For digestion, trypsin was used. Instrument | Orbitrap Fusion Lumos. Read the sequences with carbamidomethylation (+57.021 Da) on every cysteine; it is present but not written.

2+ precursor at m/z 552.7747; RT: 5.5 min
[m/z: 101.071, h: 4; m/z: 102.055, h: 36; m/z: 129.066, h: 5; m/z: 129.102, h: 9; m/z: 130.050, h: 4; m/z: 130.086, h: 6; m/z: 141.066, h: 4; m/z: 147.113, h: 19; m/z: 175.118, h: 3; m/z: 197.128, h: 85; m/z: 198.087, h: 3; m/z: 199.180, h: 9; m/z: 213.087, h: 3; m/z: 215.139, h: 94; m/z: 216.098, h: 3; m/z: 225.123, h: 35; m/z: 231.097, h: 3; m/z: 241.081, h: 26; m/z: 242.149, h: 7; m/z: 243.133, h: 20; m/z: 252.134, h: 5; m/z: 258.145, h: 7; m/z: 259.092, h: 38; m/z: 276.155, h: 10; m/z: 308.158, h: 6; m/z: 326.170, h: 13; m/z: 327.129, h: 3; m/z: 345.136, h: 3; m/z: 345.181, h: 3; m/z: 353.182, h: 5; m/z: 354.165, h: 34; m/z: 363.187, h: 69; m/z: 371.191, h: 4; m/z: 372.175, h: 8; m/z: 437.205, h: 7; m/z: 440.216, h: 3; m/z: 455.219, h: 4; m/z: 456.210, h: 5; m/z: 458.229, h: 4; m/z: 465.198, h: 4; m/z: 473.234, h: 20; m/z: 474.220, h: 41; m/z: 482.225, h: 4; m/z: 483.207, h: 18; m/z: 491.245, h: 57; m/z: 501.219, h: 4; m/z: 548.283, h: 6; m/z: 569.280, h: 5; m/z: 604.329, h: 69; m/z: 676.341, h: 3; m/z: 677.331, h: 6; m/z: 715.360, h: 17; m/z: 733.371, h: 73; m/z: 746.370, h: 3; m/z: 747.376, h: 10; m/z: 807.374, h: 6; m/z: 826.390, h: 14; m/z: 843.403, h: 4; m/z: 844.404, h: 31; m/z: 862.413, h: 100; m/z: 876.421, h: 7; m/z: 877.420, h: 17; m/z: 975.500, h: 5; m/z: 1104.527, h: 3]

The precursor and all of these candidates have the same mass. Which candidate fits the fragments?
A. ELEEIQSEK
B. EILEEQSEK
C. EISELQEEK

Candidate A, ELEEIQSEK.

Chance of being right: 99%
Assigned peaks: 101.07 [immonium Q] | 102.06 [a1] | 129.10 [y1-H2O] | 130.09 [y1-NH3] | 147.11 [y1] | 198.09 [int(QS-H2O)] | 215.14 [a2] | 216.10 [int(QS)] | 225.12 [b2-H2O] | 231.10 [int(EE-CO)] | 241.08 [int(EE-H2O)] | 242.15 [int(IQ)] | 243.13 [b2] | 258.15 [y2-H2O] | 259.09 [int(EE)] | 276.16 [y2] | 353.18 [int(EIQ-H2O)] | 354.17 [b3-H2O] | 363.19 [y3] | 371.19 [int(EIQ)] | 372.18 [b3] | 473.23 [y4-H2O] | 474.22 [y4-NH3] | 483.21 [b4-H2O] | 491.25 [y4] | 501.22 [b4] | 604.33 [y5] | 715.36 [y6-H2O] | 733.37 [y6] | 844.40 [y7-H2O] | 862.41 [y7] | 975.50 [y8]